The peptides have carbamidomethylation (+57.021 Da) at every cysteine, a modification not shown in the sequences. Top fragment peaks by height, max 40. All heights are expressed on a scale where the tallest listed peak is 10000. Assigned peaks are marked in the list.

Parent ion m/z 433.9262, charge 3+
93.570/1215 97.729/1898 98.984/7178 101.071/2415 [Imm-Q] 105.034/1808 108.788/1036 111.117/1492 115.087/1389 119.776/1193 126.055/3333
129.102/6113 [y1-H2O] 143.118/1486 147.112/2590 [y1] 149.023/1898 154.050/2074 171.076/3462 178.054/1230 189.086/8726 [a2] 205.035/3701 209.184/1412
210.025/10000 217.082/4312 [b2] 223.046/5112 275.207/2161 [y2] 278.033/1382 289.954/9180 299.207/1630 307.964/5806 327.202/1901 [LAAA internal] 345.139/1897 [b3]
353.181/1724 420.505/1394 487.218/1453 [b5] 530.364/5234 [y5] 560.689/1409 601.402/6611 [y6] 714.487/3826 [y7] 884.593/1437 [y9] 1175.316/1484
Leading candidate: SEQAAVLAAAIKK, very strong
Calculated mass: 1298.7558 Da
Precursor error: +0.7 ppm
Explained intensity: 39%
Cleavages seen: 9 of 12
Measured neutral mass: 1298.757 Da
Order not shown by the fragments: S1-E2, A9-I11

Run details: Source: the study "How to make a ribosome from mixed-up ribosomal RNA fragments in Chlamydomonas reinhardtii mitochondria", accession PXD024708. The specimen is from Chlamydomonas reinhardtii. Digestion enzyme: trypsin. The mass spectrometer was Q Exactive.